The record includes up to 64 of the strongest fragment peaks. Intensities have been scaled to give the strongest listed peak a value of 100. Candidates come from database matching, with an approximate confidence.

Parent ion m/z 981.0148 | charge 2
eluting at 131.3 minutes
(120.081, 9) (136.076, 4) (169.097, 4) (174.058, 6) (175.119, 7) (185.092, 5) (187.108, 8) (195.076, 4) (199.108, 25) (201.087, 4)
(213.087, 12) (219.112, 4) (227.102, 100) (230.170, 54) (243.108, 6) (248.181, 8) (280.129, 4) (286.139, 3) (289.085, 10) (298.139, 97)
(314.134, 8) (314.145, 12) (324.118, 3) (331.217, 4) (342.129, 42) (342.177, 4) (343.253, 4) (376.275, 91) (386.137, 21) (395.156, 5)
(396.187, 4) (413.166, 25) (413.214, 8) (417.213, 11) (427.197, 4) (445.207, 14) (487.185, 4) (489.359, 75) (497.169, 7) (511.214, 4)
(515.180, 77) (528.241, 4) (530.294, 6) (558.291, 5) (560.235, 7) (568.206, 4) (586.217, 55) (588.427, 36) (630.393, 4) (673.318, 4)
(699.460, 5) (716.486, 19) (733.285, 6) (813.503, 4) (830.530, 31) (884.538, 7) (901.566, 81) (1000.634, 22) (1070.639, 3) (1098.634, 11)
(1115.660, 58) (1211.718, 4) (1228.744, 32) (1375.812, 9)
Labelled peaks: 376.275 = y1, 489.359 = y2, 588.427 = y3, 716.486 = y4, 830.530 = y5, 901.566 = y6, 1000.634 = y7, 1115.660 = y8, 1228.744 = y9, 1375.812 = y10, 174.058 = b1, 289.085 = b2, 386.137 = b3, 515.180 = b4, 586.217 = b5, 733.285 = b6, 699.460 = y4-NH3, 813.503 = y5-NH3, 884.538 = y6-NH3, 1098.634 = y8-NH3, 1211.718 = y9-NH3, 497.169 = b4-H2O, 568.206 = b5-H2O, 487.185 = a4, 185.092 = internal DP-CO, 199.108 = internal PE-CO, 201.087 = internal EA, 213.087 = internal DP, 219.112 = internal AF, 227.102 = internal PE, 243.108 = internal NQ, 280.129 = internal PEA-H2O, 286.139 = internal DVA, 298.139 = internal PEA, 314.145 = internal ANQ, 324.118 = internal DPE-H2O, 342.129 = internal DPE, 342.177 = internal NQV, 413.166 = internal DPEA, 413.214 = internal VANQ, 445.207 = internal PEAF, 558.291 = internal PEAFL, 673.318 = internal PEAFLD, 120.081 = Imm-F, 230.170 = tag ion
Proposed peptides:
- (ac)-MDPEAFLDVANQVIK(tmt), confident
Modifications: acetylation on the N-terminus and a TMT 6/10/11-plex tag on K15
Elemental formula: C85[13C]4H142N19[15N]O27S
Precursor mass error: -1.4 ppm
Share of listed intensity explained: 92%
Backbone bonds with an ion: 14 of 14
Source protein: GH25683p (Dmel\CG4239, Q9VXG9)
Order not shown by the fragments: none

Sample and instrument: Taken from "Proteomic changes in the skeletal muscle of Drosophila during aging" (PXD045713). Organism of origin: Drosophila melanogaster. Proteins were cut into peptides with trypsin. The measurements used Orbitrap Fusion as the mass spectrometer and HCD for fragmentation.